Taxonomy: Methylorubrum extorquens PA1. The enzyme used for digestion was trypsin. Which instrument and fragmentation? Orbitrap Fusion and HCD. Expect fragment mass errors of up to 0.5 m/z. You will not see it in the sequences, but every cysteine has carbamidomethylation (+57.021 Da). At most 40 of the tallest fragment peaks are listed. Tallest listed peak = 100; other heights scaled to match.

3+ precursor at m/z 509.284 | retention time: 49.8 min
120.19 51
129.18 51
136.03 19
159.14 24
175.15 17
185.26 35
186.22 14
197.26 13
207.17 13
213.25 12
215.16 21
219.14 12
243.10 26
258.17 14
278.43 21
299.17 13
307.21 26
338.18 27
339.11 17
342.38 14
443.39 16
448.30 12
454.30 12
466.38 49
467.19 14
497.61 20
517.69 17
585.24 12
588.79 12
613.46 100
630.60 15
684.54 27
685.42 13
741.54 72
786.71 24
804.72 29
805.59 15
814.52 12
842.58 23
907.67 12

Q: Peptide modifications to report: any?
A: The answer is no.

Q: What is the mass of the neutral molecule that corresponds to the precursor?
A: M = (m/z − 1.00728) × 3 = 1524.830 Da.

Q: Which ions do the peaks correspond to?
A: y1 = 175.15 | y2 = 338.18 | y3 = 466.38 | y4 = 613.46 | y6 = 741.54 | y3-H2O or b9-H2O²⁺ = 448.30 | b6 or y5 = 684.54 | y7 or b8 = 842.58 | F immonium = 120.19 | y3 13C = 467.19

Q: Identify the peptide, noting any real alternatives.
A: LKEIVTTGAFQYR
Chance of being right: 0.98

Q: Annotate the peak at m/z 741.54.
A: The annotation at m/z 741.54 is y6, which stands for the last 6 residues (GAFQYR), charge 1+.

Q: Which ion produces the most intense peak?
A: You are looking at y4 at m/z 613.46, which corresponds to the last 4 residues (FQYR), charge 1+.

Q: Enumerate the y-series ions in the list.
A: y1, y2, y3, y4 and y6.

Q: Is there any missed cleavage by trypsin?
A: The sequence shows 1: after K2.